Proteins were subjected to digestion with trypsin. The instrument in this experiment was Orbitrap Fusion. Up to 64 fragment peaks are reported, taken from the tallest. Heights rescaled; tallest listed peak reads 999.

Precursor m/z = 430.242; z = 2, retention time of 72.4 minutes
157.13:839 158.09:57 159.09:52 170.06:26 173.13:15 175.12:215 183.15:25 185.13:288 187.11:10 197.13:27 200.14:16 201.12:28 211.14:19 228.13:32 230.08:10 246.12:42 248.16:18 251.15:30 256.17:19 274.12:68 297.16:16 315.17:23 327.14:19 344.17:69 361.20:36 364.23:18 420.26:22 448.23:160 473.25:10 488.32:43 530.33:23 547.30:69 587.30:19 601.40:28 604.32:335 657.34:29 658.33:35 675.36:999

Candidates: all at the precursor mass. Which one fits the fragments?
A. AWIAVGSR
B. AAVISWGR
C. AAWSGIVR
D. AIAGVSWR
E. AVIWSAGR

The answer is AIAGVSWR, option D.

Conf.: 99%
Ions assigned: 675.36 -> y6, 157.13 -> a2, 604.32 -> y5, 185.13 -> b2, 175.12 -> y1, 448.23 -> y3, 344.17 -> y2-NH3, 547.30 -> y4, 274.12 -> int SW, 158.09 -> y1-NH3, 159.09 -> immonium W, 246.12 -> int SW-CO, 361.20 -> y2, 658.33 -> y6-NH3, 228.13 -> int AGV, 657.34 -> y6-H2O, 315.17 -> int AGVS, 256.17 -> b3, 587.30 -> y5-NH3, 187.11 -> int VS